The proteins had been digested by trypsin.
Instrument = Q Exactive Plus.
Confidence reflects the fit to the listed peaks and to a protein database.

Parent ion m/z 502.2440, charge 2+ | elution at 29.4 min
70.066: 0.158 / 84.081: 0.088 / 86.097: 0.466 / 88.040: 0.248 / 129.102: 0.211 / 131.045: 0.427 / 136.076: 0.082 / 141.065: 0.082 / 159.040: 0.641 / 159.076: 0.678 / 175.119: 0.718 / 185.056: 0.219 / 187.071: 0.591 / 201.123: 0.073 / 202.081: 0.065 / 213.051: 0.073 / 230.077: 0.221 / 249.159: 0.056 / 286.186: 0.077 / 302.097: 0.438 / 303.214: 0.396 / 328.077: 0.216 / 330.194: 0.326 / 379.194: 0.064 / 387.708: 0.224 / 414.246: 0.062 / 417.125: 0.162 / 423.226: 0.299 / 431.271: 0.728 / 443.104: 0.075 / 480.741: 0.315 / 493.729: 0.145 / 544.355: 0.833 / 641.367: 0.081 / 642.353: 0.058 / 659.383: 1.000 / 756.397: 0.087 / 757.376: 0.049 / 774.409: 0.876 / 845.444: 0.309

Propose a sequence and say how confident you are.
(+43.01)-DADDLQKR
P(correct): 90%

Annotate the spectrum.
659.383 [y5], 774.409 [y6], 544.355 [y4], 431.271 [y3], 175.119 [y1], 159.076 [AD-CO internal], 159.040 [b1], 187.071 [AD internal], 86.097 [imm L/I], 302.097 [ADD internal], 131.045 [a1], 303.214 [y2], 330.194 [y5²⁺], 845.444 [y7], 423.226 [y7²⁺], 88.040 [imm D], 387.708 [y6²⁺], 230.077 [b2], 493.729 [prec-NH3²⁺], 84.081 [imm K-NH3], 756.397 [y6-H2O], 641.367 [y5-H2O], 286.186 [y2-NH3], 202.081 [a2], 379.194 [y6-NH3²⁺], 414.246 [y3-NH3], 642.353 [y5-NH3], 757.376 [y6-NH3]

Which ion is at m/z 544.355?
Peak m/z 544.355 -> y4: the last 4 residues (LQKR), charge 1+.

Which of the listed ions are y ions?
y1, y2, y3, y4, y5, y6 and y7.

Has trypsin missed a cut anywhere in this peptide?
1 left uncut: after K7.